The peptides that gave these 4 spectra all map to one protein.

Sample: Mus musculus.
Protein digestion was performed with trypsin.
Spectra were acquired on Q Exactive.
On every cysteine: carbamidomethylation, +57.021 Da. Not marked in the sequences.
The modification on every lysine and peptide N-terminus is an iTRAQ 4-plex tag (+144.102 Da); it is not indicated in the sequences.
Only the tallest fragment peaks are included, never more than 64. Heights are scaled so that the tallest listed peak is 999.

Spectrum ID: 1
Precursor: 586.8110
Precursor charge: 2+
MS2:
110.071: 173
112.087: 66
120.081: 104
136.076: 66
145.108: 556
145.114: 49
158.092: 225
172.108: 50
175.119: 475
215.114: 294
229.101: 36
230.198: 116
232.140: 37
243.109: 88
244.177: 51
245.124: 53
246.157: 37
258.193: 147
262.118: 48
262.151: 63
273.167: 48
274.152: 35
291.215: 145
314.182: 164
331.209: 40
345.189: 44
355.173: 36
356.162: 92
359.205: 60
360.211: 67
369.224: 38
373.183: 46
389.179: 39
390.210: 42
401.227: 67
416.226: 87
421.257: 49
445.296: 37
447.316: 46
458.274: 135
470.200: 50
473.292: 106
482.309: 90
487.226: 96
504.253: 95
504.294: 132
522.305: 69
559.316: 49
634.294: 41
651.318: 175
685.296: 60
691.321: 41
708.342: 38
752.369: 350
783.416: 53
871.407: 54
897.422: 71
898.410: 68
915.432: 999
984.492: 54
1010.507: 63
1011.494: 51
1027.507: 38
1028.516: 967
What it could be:
1. IYTFNQSR (0.99)
Peak assignments: 175.12 y1, 262.15 y2, 390.21 y3, 504.25 y4, 651.32 y5, 752.37 y6, 915.43 y7, 258.19 b1, 421.26 b2, 522.31 b3, 783.42 b5, 158.09 y1-NH3, 245.12 y2-NH3, 373.18 y3-NH3, 487.23 y4-NH3, 634.29 y5-NH3, 897.42 y7-H2O, 898.41 y7-NH3, 504.29 b3-H2O, 230.20 a1, 215.11 int(NQ-CO), 243.11 int(NQ), 262.12 int(FN), 112.09 R-NH3 immonium, 120.08 F immonium, 136.08 Y immonium, 145.11 tag ion

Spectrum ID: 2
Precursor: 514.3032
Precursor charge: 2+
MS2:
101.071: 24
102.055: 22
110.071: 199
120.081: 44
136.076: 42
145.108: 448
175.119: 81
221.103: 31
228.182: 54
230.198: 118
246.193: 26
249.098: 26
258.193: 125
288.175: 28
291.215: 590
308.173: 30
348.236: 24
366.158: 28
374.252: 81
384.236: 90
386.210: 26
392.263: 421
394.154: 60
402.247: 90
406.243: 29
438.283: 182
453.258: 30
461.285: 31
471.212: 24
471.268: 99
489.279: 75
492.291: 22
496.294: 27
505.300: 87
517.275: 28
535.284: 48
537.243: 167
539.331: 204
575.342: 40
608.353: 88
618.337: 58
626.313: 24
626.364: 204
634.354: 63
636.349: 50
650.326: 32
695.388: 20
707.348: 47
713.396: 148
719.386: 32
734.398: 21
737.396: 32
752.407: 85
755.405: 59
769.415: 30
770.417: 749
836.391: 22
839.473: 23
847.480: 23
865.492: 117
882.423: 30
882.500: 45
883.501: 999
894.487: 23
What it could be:
1. LGSSFTK (0.99)
Peak assignments: 291.22 y1, 392.26 y2, 539.33 y3, 626.36 y4, 713.40 y5, 770.42 y6, 258.19 b1, 402.25 b3, 489.28 b4, 636.35 b5, 737.40 b6, 608.35 y4-H2O, 695.39 y5-H2O, 752.41 y6-H2O, 384.24 b3-H2O, 471.27 b4-H2O, 618.34 b5-H2O, 719.39 b6-H2O, 230.20 a1, 374.25 a3, 461.29 a4, 505.30 parent-H2O 2+, 120.08 F immonium, 145.11 tag ion

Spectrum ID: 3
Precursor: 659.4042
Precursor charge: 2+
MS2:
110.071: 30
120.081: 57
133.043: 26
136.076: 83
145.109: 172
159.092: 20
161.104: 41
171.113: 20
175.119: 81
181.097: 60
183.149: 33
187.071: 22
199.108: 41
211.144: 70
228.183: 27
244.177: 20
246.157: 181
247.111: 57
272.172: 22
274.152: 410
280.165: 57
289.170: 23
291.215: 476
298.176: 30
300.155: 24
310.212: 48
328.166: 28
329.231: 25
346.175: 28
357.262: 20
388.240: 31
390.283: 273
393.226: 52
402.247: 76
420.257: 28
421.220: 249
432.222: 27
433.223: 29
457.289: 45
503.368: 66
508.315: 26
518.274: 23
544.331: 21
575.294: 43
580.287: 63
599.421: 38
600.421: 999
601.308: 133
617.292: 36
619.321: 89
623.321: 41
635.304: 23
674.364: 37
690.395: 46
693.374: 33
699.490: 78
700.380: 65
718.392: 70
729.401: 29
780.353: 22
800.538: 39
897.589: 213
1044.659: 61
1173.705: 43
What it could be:
1. EFPTVPLVK (0.99)
Peak assignments: 291.22 y1, 390.28 y2, 503.37 y3, 600.42 y4, 699.49 y5, 800.54 y6, 897.59 y7, 1044.66 y8, 274.15 b1, 421.22 b2, 518.27 b3, 619.32 b4, 718.39 b5, 601.31 b4-H2O, 700.38 b5-H2O, 246.16 a1, 393.23 a2, 690.40 a5, 171.11 int(PT-CO), 181.10 int(PT-H2O), 183.15 int(PL-CO), 199.11 int(PT), 211.14 int(PL), 280.17 int(PTV-H2O), 298.18 int(PTV), 310.21 int(VPL), 328.17 int(FPT-H2O), 346.18 int(FPT), 508.32 int(PTVPL), 120.08 F immonium, 145.11 tag ion

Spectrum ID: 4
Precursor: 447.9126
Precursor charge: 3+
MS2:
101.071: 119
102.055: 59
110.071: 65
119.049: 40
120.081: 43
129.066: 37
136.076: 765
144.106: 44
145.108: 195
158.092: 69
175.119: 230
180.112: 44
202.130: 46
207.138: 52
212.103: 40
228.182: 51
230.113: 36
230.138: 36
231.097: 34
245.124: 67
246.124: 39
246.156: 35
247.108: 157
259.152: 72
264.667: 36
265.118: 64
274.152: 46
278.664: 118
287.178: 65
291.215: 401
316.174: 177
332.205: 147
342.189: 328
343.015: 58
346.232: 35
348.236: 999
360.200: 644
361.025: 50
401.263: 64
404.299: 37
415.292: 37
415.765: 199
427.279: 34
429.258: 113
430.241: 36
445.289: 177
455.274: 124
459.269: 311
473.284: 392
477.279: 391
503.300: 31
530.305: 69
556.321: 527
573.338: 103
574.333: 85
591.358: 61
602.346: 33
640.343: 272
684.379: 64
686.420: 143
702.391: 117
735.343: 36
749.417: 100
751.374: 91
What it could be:
1. GGTLTQYEGK (0.99)
Peak assignments: 291.22 y1, 348.24 y2, 477.28 y3, 640.34 y4, 202.13 b1, 259.15 b2, 360.20 b3, 473.28 b4, 574.33 b5, 702.39 b6, 459.27 y3-H2O, 230.14 y3-H2O 2+, 751.37 y5-NH3, 342.19 b3-H2O, 455.27 b4-H2O, 556.32 b5-H2O, 684.38 b6-H2O, 332.21 a3, 445.29 a4, 212.10 int(TQ-H2O), 230.11 int(TQ), 101.07 Q immonium, 102.06 E immonium, 136.08 Y immonium, 145.11 tag ion

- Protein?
  UTP--glucose-1-phosphate uridylyltransferase (Ugp2, Q91ZJ5).

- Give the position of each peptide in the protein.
  IYTFNQSR (185-192), GGTLTQYEGK (292-301), EFPTVPLVK (423-431), LGSSFTK (432-438).

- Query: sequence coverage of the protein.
  Coverage by residue: 34 of 508 (7%).